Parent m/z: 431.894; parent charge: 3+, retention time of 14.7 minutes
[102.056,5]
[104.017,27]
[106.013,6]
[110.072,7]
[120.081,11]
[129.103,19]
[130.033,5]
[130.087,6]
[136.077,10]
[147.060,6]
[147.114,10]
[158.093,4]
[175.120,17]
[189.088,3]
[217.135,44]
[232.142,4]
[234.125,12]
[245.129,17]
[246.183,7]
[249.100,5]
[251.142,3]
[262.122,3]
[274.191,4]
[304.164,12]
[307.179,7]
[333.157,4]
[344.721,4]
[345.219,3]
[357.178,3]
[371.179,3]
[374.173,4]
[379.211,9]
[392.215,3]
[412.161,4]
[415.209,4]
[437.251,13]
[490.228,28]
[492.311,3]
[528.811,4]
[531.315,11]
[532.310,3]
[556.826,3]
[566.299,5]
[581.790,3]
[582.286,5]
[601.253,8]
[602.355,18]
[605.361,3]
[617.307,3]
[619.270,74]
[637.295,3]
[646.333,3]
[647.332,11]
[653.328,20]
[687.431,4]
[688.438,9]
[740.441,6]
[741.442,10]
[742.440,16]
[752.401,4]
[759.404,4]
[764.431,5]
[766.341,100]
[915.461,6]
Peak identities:
175.12 y1 +R
274.19 y2 +V
437.25 y3 +Y
566.30 y4 +E
653.33 y5 +S
752.40 y6 +V
915.46 y7 +Y
379.21 b3 +IQH
158.09 y1-NH3
581.79 y9-H2O^2
582.29 y9-NH3^2
647.33 precursor^2
102.06 Imm-E
110.07 Imm-H
136.08 Imm-Y
Leading candidate: IQHYVSEYVR, probability 0.99
Chemical formula: C59H88N16O17 | Theoretical neutral mass: 1292.6513 Da | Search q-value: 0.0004 | Taxon: Acididesulfobacillus acetoxydans

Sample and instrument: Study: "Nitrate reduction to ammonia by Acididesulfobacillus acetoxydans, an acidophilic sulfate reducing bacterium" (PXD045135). Sample from Acididesulfobacillus acetoxydans. Recorded for this sample: strain: DSM 29876; material: cells; medium: anoxic basal medium with glycerol and yeast extract; time: mid-exponential phase; treatment: nitrate as electron acceptor (20 mM nitrate). enzyme=trypsin. MS instrument: Orbitrap Exploris 480 | fragmentation: HCD.